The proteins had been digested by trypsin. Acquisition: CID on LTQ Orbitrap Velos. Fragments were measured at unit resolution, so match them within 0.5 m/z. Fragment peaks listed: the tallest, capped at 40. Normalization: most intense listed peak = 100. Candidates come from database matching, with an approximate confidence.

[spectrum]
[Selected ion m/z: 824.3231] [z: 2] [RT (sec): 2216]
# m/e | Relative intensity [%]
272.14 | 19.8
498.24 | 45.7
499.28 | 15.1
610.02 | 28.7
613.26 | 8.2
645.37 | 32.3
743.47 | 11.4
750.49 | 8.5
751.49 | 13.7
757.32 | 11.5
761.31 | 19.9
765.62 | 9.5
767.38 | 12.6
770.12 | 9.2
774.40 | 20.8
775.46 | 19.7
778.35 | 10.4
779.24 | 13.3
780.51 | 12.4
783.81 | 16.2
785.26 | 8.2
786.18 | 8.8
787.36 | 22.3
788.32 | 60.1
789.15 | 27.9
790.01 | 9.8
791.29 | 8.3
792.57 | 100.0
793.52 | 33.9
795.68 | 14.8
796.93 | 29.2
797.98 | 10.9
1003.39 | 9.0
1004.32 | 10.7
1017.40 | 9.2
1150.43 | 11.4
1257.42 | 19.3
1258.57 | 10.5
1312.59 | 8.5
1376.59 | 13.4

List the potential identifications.
M[+15.9949]PEQEY[+79.9663]EFPEPR, probability 99%

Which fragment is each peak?
y2 +PR = 272.14, y4 +PE = 498.24, y5 +F = 645.37, y6 +E = 774.40, y7 +Y[+79.9663] = 1017.40, b7 = 1003.39, b8 +F = 1150.43, b10 +PE = 1376.59, y6-NH3 = 757.32, y9-NH3 = 1257.42, b5-H2O = 613.26, y4 13C = 499.28, y9-NH3 13C = 1258.57

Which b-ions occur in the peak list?
b7, b8 and b10.

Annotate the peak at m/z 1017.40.
The ion y7 gives the peak at m/z 1017.40; it corresponds to the last 7 residues (YEFPEPR), charge 1+.